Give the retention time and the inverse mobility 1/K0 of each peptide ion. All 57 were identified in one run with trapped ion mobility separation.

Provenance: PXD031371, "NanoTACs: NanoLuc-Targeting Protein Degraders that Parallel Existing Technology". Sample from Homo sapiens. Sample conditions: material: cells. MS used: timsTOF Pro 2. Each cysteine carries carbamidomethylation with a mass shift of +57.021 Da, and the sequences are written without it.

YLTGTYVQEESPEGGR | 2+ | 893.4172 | 59.5 min | 1.045
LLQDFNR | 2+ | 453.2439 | 49.2 min | 0.784
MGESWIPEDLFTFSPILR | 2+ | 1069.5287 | 116.9 min | 1.167
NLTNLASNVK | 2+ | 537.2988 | 52.5 min | 0.852
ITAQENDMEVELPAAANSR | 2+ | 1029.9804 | 74.1 min | 1.125
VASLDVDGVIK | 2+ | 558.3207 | 70.8 min | 0.865
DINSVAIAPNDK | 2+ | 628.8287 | 55.0 min | 0.913
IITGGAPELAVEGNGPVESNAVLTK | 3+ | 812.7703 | 87.6 min | 0.920
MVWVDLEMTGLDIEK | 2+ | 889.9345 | 107.6 min | 1.074
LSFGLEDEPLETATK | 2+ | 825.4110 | 89.7 min | 1.029
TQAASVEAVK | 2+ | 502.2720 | 33.6 min | 0.810
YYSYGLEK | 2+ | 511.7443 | 50.0 min | 0.842
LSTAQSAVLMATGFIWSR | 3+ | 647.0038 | 110.7 min | 0.918
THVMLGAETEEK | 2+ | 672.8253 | 38.7 min | 0.950
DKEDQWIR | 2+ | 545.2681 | 42.4 min | 0.846
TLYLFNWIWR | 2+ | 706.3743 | 113.4 min | 0.961
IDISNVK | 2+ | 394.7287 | 44.0 min | 0.726
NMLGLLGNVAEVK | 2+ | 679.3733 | 96.9 min | 0.976
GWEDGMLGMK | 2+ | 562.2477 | 80.8 min | 0.863
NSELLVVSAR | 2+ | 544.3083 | 58.5 min | 0.833
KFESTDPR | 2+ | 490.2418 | 11.8 min | 0.789
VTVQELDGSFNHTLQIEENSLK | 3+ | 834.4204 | 98.0 min | 0.955
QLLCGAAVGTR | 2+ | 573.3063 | 50.4 min | 0.882
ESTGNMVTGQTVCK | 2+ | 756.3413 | 43.1 min | 0.947
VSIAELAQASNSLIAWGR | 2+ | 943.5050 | 109.1 min | 1.116
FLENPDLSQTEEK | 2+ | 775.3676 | 61.4 min | 0.988
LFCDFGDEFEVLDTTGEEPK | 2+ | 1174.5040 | 105.2 min | 1.197
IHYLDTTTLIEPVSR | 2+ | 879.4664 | 82.0 min | 1.070
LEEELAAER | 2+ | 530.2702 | 44.7 min | 0.843
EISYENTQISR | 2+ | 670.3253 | 50.4 min | 0.920
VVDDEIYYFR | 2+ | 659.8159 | 80.9 min | 0.957
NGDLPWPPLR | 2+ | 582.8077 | 86.0 min | 0.869
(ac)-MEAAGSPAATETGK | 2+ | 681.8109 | 53.0 min | 0.953
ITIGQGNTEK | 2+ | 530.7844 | 35.3 min | 0.828
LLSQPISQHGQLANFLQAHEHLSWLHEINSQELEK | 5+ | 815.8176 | 99.0 min | 0.989
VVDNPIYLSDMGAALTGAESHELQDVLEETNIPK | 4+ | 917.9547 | 113.3 min | 1.100
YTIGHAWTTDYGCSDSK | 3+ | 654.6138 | 62.9 min | 0.844
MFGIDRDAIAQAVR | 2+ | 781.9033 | 82.8 min | 1.019
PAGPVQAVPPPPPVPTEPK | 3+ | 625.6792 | 73.3 min | 0.925
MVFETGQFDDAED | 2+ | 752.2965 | 86.9 min | 0.960
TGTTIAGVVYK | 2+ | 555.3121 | 55.1 min | 0.867
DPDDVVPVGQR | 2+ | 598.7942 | 53.2 min | 0.862
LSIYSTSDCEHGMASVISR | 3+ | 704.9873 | 75.9 min | 0.902
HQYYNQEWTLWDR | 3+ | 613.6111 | 81.1 min | 0.798
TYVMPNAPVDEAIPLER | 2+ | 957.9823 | 91.0 min | 1.120
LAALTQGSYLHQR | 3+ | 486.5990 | 53.3 min | 0.765
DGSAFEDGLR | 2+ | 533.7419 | 55.7 min | 0.807
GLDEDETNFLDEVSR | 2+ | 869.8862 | 91.9 min | 1.030
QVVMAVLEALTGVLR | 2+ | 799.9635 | 118.5 min | 1.026
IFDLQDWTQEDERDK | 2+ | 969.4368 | 86.3 min | 1.124
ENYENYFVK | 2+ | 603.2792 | 66.1 min | 0.902
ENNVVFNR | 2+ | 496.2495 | 41.1 min | 0.818
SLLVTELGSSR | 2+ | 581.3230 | 70.0 min | 0.876
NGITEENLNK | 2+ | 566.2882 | 38.9 min | 0.843
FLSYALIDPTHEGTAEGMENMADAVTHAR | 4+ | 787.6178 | 99.1 min | 1.030
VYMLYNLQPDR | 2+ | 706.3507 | 82.3 min | 0.965
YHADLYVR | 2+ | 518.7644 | 43.3 min | 0.856